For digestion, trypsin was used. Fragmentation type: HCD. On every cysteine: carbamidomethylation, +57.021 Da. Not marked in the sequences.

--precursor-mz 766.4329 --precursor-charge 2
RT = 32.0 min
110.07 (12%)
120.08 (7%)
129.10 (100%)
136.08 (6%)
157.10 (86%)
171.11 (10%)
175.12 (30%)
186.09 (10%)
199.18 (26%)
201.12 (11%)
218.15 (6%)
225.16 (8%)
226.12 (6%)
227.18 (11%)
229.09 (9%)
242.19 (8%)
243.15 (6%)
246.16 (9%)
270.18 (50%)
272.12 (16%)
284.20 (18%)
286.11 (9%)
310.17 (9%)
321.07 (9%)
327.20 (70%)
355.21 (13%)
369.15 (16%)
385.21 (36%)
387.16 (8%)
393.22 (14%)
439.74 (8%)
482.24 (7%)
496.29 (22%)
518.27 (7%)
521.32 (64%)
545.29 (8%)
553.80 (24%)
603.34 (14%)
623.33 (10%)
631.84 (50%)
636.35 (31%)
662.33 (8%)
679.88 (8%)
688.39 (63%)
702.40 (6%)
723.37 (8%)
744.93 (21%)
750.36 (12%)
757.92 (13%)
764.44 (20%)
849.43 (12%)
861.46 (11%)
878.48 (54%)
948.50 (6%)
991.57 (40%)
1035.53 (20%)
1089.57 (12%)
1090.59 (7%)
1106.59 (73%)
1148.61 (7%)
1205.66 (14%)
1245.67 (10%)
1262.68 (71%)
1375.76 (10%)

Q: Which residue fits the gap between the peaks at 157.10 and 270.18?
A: Gap 113.08: leucine or isoleucine (L/I), residue mass 113.08.

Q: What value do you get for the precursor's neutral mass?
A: (m/z − 1.00728) × 2 = 1530.851 Da.

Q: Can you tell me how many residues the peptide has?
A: The peptide has 13 residues.

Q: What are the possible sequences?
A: (+43.01)-IIGVDINKDKFAR [0.99]

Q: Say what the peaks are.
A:
129.10 → a1
157.10 → b1
1106.59 → y9
1262.68 → y11
327.20 → b3
521.32 → y4
688.39 → y12(2+)
878.48 → y7
270.18 → b2
631.84 → y11(2+)
991.57 → y8
385.21 → IGVD internal
636.35 → y5
175.12 → y1
553.80 → y9(2+)
496.29 → y8(2+)
764.44 → y6
272.12 → GVD internal
603.34 → y10(2+)
1205.66 → y10
393.22 → y3
757.92 → p-17(2+)
1089.57 → y9-17
861.46 → y7-17
171.11 → IG internal
623.33 → y11-17(2+)
1375.76 → y12
246.16 → y2
545.29 → y9-17(2+)
242.19 → a2
679.88 → y12-17(2+)
439.74 → y7(2+)
120.08 → imm(F)
243.15 → NK internal